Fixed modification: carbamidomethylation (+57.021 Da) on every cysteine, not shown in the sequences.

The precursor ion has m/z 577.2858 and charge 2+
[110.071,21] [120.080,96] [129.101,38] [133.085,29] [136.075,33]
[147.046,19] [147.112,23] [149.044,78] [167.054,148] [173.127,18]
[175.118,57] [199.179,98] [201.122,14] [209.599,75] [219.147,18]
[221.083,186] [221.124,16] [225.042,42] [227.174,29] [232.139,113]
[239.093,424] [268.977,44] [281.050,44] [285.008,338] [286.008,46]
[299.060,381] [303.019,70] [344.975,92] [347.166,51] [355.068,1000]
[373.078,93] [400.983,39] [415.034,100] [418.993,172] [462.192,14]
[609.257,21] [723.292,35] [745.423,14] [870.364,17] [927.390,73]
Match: LLGFNFDN(+0.98)GR - 0.90
Mods: deamidation on N8 | Elemental formula: C52H76N14O16 | Monoisotopic mass: 1152.5564 Da | Explained intensity: 14% | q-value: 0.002 | Observed mass: 1152.557 Da | Order not shown by the fragments: none
Ion assignments: y1 = 175.118, y2 = 232.139, y3 = 347.166, y4 = 462.192, y5 = 609.257, y6 = 723.292, y7 = 870.364, y8 = 927.390, b2 = 227.174, a2 = 199.179, F immonium = 120.080

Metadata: Peptides were generated by digestion with trypsin. Instrument = Q Exactive HF-X.